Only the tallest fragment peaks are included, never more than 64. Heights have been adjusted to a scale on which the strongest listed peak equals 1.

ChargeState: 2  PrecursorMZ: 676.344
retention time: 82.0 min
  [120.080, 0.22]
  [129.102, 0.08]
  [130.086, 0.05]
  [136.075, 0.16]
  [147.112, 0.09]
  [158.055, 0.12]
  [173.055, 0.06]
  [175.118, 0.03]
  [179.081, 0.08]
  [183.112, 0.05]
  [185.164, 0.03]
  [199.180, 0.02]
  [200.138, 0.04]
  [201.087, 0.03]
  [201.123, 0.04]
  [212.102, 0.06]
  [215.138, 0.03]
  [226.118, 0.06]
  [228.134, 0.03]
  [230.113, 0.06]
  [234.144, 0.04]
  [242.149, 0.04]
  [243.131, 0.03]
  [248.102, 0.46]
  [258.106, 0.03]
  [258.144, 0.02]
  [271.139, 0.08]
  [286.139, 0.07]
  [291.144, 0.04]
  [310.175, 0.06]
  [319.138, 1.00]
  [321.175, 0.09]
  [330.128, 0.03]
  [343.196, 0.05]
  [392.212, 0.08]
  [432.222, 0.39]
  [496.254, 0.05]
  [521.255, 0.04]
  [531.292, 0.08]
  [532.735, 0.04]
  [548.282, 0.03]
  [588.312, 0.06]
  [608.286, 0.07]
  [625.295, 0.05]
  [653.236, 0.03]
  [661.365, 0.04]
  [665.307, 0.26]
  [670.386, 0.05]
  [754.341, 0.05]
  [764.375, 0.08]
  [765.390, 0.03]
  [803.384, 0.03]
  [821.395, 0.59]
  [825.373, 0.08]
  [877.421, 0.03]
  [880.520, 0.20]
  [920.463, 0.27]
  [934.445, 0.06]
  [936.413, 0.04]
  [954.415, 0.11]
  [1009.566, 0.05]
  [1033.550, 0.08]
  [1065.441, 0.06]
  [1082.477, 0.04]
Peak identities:
y1 +K	147.112
y2 +S	234.144
y3 +S	321.175
y4 +A	392.212
y5 +E	521.255
y6 +S	608.286
y7 +G	665.307
y8 +V	764.375
y9 +G	821.395
y10 +V	920.463
y11 +L	1033.550
b2 +[Carbamyl]-GF	248.102
b3 +A	319.138
b4 +L	432.222
b5 +V	531.292
b6 +G	588.312
y1-H2O	129.102
y1-NH3	130.086
y9-H2O	803.384
a3	291.144
internal EA	201.087
imm F	120.080
ID: [Carbamyl]-GFALVGVGSEASSK [very high, 99%]
Chemical formula: C58H94N16O21
Share of listed intensity explained: 64%
Bonds covered: 12 of 13
Protein: Cleavage and polyadenylation specificity factor subunit 6 (CPSF6, Q16630)
Position in protein: 125-138
Stretches of unproven order: G1-F2

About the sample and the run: The sample originates from Homo sapiens. Experimental condition: run type: fraction series; strain: HEK293; material: cells; dose: 1 mg peptide; fraction: 01. Enzyme used for proteolysis: trypsin. The data were collected using HCD fragmentation.